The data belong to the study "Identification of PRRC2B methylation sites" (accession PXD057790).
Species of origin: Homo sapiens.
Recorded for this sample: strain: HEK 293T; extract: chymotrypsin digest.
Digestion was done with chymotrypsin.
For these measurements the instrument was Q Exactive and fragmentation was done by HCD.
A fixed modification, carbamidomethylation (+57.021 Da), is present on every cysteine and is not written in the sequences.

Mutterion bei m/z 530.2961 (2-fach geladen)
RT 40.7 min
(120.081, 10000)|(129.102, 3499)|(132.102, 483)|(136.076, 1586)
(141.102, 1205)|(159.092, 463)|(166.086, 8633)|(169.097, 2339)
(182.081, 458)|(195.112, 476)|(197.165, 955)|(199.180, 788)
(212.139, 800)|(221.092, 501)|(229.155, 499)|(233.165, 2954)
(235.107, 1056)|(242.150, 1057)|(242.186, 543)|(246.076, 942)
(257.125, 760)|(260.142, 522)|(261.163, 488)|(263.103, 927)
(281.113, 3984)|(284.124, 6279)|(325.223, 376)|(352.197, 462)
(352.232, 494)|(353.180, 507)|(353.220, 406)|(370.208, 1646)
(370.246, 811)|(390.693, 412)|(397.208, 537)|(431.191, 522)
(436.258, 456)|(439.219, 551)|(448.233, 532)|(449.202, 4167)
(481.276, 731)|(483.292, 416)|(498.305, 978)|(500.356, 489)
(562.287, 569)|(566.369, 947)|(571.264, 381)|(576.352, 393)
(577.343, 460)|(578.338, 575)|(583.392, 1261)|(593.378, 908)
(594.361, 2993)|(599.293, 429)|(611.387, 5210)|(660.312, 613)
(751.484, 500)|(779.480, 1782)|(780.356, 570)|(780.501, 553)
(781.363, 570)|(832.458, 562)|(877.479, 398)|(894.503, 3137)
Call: KLQQLPADF 0.99
Precursor error: +1.5 ppm
Share of listed intensity explained: 71%
Source protein: Leucine-rich repeat-containing protein 59 (LRRC59, Q96AG4)
Precursor neutral mass: 1058.578 Da
Residues whose order the peaks leave open: K1-L2, P6-A7
Explained peaks:
imm. F 120.08
y1 166.09
internal PAD 284.12
b5 611.39
y4 449.20
y2 281.11
b8 894.50
b5-NH3 594.36
internal PA 169.10
b7 779.48
internal LQQ 370.21
a5 583.39
internal PA-CO 141.10
internal LQ 242.15
b4 498.31
y2-H2O 263.10
b5-H2O 593.38
b3 370.25
internal QQ 257.13
b4-NH3 481.28
y5 562.29
b2 242.19
internal LPAD 397.21
y4-H2O 431.19
a7 751.48
b3-H2O 352.23
internal LQQL 483.29
b3-NH3 353.22
b8-NH3 877.48